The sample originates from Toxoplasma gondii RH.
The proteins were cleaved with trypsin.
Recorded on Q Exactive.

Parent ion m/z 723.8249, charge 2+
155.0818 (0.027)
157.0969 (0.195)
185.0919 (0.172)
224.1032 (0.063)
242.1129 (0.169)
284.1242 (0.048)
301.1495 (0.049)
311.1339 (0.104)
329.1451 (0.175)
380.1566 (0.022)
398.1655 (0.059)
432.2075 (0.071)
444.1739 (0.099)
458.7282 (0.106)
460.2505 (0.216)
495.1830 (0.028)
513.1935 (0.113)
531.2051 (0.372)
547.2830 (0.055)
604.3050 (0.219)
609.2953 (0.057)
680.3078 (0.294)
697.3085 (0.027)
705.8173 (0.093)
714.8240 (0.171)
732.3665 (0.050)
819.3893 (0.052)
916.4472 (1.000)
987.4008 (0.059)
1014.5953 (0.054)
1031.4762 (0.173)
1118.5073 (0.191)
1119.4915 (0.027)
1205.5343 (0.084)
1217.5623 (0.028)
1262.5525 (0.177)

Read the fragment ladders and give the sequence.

The neutral mass calculated from the precursor m/z 723.8249 and charge 2+ is 1445.635 Da.

y series, C-terminal end first, starting from the mass of water plus a proton (19.018):
y ion 460.2505: +441.2327 = a gap that this step does not resolve
y ion 547.2830: +87.0325 = S
y ion 604.3050: +57.0220 = G
y ion 732.3665: +128.0615 = Q
y ion 819.3893: +87.0228 = S
y ion 916.4472: +97.0579 = P
y ion 1031.4762: +115.0290 = D
y ion 1118.5073: +87.0311 = S
y ion 1205.5343: +87.0270 = S
y ion 1262.5525: +57.0182 = G
Beyond the last y ion, up to the whole peptide (MH+): 184.09 = a gap that could be P + S

b series, read from the N-terminus, beginning at a proton (1.007):
b2 185.0919: +184.0846 = a gap that could be P + S
b3 242.1129: +57.0210 = G
b4 329.1451: +87.0322 = S
b6 531.2051: +202.0600 = a gap that could be A + M, or D + S
b ion 987.4008: +456.1957 = a gap that this step does not resolve
From the last b ion to the whole peptide (MH+, less water): 441.23 = a gap that this step does not resolve

Result: [184.0846 Da]GSSDPSQGS[441.2327 Da], incomplete where a mass is shown.

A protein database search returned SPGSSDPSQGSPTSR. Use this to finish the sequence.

SP weighs 184.085, for the gap of 184.0846.
PTSR weighs 441.234, for the gap of 441.2327.
Total: 1445.638 Da calculated, 1445.635 Da from the precursor.

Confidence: 99%
Annotated peaks:
* 460.2505 = y4
* 547.2830 = y5
* 604.3050 = y6
* 732.3665 = y7
* 819.3893 = y8
* 916.4472 = y9
* 458.7282 = y9++
* 1031.4762 = y10
* 1118.5073 = y11
* 1205.5343 = y12
* 1262.5525 = y13
* 680.3078 = y14++
* 185.0919 = b2
* 242.1129 = b3
* 329.1451 = b4
* 531.2051 = b6
* 987.4008 = b11
* 224.1032 = b3-H2O
* 311.1339 = b4-H2O
* 398.1655 = b5-H2O
* 513.1935 = b6-H2O
* 157.0969 = a2
* 301.1495 = a4
* 714.8240 = precursor-H2O++
* 155.0818 = int(PG)
* 444.1739 = int(PGSSD)